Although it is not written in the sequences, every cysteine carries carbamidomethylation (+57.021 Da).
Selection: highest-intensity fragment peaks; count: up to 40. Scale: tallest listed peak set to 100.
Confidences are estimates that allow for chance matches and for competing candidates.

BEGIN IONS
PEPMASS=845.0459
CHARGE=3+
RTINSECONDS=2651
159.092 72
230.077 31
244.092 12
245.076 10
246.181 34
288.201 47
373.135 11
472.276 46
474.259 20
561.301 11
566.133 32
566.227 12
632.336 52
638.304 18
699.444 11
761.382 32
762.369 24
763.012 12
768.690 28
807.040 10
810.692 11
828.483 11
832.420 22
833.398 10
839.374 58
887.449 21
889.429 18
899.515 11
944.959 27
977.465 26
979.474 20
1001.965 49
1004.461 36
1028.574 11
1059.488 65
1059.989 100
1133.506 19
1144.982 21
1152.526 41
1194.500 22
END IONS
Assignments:
ion	m/z
y2 +VK	246.18
y4 +PE	472.28
y6 +VK	699.44
y7 +E	828.48
y8 +A	899.52
y17++	1001.97
y18++ +D	1059.49
y19++ +W	1152.53
y19+++	768.69
b2 +DN	230.08
p-NH3+++	839.37
imm. W	159.09
y18++ isotope	1059.99
Ranked matches:
1) DNWDDDDDEKKEEAEVKPEVK [90%]
Precursor error: +0.7 ppm
Bond coverage: 8 of 20
Organism: Homo sapiens
Precursor neutral mass: 2532.116 Da
Order not fixed by the main ion series: D1-N2, D5-E13, V16-K17, P18-E19, V20-K21

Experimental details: Sampled organism(s): Homo sapiens. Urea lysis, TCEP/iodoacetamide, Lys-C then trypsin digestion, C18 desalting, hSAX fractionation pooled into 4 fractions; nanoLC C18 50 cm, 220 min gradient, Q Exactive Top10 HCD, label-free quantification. The sample: strain: NB4; material: cells; medium: RPMI-1640; method: label-free nanoLC-MS/MS, Q Exactive, Top10 HCD. The digest was prepared with trypsin. Precursors were fragmented using HCD.